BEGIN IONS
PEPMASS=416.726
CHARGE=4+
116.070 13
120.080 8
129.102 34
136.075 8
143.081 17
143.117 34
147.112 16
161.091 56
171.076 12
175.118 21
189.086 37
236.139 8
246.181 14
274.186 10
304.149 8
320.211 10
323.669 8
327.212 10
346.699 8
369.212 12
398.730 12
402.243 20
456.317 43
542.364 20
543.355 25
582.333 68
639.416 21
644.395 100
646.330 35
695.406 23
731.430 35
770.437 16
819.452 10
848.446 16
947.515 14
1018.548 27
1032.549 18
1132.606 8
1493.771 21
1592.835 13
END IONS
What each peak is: 175.118 is y1, 274.186 is y2, 402.243 is y3, 646.330 is y5, 323.669 is y5^2, 1493.771 is y12, 1592.835 is y13, 327.212 is b3, 1018.548 is b9, 582.333 is y5-CH4SO, 143.117 is a2
Sequence: AVRLQGQHQPM(+15.99)QVR
Confidence: confident, 99%
Modified residues: oxidation on M11
Molecular formula: C69H118N26O20S
Share of listed intensity explained: 30%
Cleavages seen: 7 of 13
Stretches of unproven order: L4-Q9, P10-M11

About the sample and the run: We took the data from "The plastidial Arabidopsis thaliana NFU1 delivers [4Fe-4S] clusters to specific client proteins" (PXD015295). The sample was sourced from Arabidopsis thaliana. Conditions of this sample: material: seedlings; time: 14 days; extract: anti-GFP co-immunoprecipitate. Digested with trypsin. Mass spectrometer used: Q Exactive. The peak lists were processed by MaxQuant, which moves fragments of known charge to their 1+ m/z.